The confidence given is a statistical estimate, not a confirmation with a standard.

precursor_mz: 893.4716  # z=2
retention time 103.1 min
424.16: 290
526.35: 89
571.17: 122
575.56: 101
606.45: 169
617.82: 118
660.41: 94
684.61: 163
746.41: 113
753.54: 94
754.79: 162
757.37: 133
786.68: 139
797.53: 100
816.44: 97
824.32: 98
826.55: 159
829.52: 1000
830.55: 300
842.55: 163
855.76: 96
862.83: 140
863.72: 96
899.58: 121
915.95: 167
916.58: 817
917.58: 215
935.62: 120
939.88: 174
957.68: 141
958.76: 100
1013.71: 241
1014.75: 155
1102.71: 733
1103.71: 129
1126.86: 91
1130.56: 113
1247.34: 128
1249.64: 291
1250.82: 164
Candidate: IFYIFWSPDTAK[+43.0058]VR
P(correct): 90%
Competing matches: none found
Modified residues: carbamylation on K12 | Chemical formula: C87H124N20O21 | Calculated monoisotopic mass: 1784.9250 Da | Precursor mass error: +2.0 ppm | Bond coverage: 5 of 13 | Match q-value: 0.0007 | Neutral mass: 1784.929 Da
Assignments:
424.16 → b3
684.61 → b5
829.52 → y7
830.55 → y7 iso1
842.55 → a6
899.58 → y8-NH3
916.58 → y8
917.58 → y8 iso1
957.68 → b7
958.76 → b7 iso1
1102.71 → y9
1103.71 → y9 iso1
1249.64 → y10
1250.82 → y10 iso1

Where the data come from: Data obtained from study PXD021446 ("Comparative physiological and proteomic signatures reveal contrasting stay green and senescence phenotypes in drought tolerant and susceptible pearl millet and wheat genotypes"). The study's record names Triticum aestivum and [Pennisetum] glaucum subsp. monodii. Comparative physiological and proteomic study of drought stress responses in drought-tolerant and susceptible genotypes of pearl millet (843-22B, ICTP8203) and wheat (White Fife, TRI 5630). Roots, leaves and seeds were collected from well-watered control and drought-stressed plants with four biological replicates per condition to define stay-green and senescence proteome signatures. The sample: extract: total protein, SDS-PAGE pre-fractionated, in-gel tryptic digest. Proteolytic enzyme: trypsin. Instrument: LTQ Orbitrap Elite; fragmentation: CID. Fragment m/z values are accurate only to about 0.5.